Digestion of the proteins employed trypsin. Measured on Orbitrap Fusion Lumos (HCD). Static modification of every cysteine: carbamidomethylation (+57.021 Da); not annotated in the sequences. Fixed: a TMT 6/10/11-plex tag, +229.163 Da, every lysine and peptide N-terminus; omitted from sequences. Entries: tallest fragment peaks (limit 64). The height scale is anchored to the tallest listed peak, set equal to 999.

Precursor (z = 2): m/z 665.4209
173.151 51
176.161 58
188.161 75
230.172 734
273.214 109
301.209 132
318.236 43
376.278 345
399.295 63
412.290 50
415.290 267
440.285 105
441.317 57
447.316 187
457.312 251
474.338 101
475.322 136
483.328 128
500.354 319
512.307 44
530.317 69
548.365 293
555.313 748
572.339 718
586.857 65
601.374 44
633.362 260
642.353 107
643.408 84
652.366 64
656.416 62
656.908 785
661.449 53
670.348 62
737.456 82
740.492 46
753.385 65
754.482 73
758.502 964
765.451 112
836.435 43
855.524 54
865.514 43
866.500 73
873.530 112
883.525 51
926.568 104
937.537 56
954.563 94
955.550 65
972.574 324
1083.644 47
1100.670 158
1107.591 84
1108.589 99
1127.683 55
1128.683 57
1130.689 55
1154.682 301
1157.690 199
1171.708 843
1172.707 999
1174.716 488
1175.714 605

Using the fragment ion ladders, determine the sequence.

Taking the precursor at m/z 665.4209 with its charge of 2+, we get a neutral mass of 1328.827 Da.

Here is the y series, read from the C-terminus and starting from water plus a proton (19.018):
y1 376.278: +357.260 = K(+229.16)
y2 447.316: +71.038 = A
y3 548.365: +101.049 = T
y4 661.449: +113.084 = L/I
y5 758.502: +97.053 = P
y6 873.530: +115.028 = D
From the last y ion to the whole peptide (MH+): 456.30 = possibly A + R, or L/I + N, or Q + V, after taking off the terminal +229.16 (order not shown)

b ladder, starting at 1.007 for a proton, read from the N-terminus:
b1 301.209: +300.202 = A with the terminal +229.16
b2 457.312: +156.103 = R
b3 572.339: +115.027 = D
b 883.525: +311.186 = a stretch that the mass alone does not identify
b 954.563: +71.038 = A
Delta (MH+ - H2O - last b): 357.26 = K(+229.16)

The peptide assignment is ARDPITAK, for which the calculated mass is 1328.818 Da. Caveat: nothing in these steps tells L from I.

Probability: 99%
Peak assignments:
m/z 758.502: y5
m/z 656.908: precursor-NH3(2+)
m/z 555.313: b3-NH3
m/z 230.172: cleaved tag
m/z 572.339: b3
m/z 376.278: y1
m/z 548.365: y3
m/z 457.312: b2
m/z 447.316: y2
m/z 301.209: b1
m/z 873.530: y6
m/z 765.451: b5-NH3
m/z 273.214: a1
m/z 440.285: b2-NH3
m/z 926.568: a7
m/z 954.563: b7
m/z 866.500: b6-NH3
m/z 652.366: b4-NH3
m/z 656.416: precursor-H2O(2+)
m/z 937.537: b7-NH3
m/z 855.524: y6-H2O
m/z 661.449: y4
m/z 883.525: b6
m/z 740.492: y5-H2O
m/z 865.514: b6-H2O